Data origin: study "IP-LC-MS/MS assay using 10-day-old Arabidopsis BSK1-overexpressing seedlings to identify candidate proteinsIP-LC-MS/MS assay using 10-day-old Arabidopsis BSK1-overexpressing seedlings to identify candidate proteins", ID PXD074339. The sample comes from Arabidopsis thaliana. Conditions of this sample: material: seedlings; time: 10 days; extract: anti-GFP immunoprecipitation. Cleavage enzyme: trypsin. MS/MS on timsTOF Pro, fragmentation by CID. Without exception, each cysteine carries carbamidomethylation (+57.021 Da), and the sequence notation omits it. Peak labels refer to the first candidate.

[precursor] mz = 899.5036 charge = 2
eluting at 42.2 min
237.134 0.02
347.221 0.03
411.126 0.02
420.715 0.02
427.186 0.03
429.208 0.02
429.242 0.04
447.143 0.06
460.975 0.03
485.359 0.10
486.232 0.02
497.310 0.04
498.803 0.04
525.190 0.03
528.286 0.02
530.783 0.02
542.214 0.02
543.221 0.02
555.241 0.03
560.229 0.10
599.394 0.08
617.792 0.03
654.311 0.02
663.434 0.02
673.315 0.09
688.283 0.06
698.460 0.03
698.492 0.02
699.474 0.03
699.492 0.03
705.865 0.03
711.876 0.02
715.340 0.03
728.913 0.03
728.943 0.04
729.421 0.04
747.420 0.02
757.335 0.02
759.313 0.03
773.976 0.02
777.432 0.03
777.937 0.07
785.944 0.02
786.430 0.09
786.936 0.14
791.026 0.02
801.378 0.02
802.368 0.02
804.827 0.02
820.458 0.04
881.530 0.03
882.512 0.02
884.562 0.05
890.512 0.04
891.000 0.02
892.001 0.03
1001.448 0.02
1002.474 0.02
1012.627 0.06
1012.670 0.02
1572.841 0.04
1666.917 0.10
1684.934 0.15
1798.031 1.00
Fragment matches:
m/z 485.359: y4
m/z 599.394: y5
m/z 698.460: y6
m/z 884.562: y8
m/z 1012.627: y9
m/z 728.913: y13^2
m/z 786.430: y14^2
m/z 1684.934: y15
m/z 429.242: b4
m/z 673.315: b6
m/z 777.432: y14-H2O^2
m/z 1666.917: y15-H2O
m/z 890.512: precursor-H2O^2
m/z 891.000: precursor-NH3^2
m/z 1798.031: precursor
m/z 447.143: int N[+0.9840]SDE
m/z 729.421: y13^2 isotope
m/z 786.936: y14^2 isotope
Rank 1: IIN[+0.9840]SDEIQSVVNPIKK
Match confidence: 98%
Molecular formula: C79H136N20O27 | Precursor mass error: +2.4 ppm | Explained intensity: 62% | Bonds covered: 10 of 15 | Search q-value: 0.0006 | Neutral mass: 1796.993 Da | Order taken from the database: D5-E6, S9-V10, P13-K16